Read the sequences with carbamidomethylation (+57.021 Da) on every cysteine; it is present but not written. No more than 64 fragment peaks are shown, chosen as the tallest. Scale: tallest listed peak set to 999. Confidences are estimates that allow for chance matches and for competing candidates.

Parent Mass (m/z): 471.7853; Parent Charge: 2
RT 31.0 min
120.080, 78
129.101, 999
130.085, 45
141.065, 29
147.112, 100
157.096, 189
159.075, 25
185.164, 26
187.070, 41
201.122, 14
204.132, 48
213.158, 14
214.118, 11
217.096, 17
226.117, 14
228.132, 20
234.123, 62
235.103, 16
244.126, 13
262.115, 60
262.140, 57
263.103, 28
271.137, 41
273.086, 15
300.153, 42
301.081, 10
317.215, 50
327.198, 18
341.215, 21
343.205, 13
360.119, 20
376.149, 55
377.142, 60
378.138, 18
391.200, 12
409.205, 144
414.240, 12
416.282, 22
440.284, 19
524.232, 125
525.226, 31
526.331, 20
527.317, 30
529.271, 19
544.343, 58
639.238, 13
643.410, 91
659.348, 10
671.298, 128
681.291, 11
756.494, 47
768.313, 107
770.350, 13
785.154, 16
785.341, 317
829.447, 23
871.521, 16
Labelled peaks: y1 = 147.112; y2 = 204.132; y3 = 317.215; y4 = 416.282; y5 = 544.343; y6 = 643.410; y7 = 756.494; y8 = 871.521; b2 = 187.070; b3 = 300.153; y1-H2O = 129.101; y1-NH3 = 130.085; y5-NH3 = 527.317; a2 = 159.075
Top candidate: ADLVQVIGK 99%
Elemental formula: C42H75N11O13; Theoretical neutral mass: 941.5546 Da; Precursor mass error: +1.6 ppm; Measured neutral mass: 941.556 Da

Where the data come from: Cleaved with trypsin. Setup: Orbitrap Exploris 480, HCD.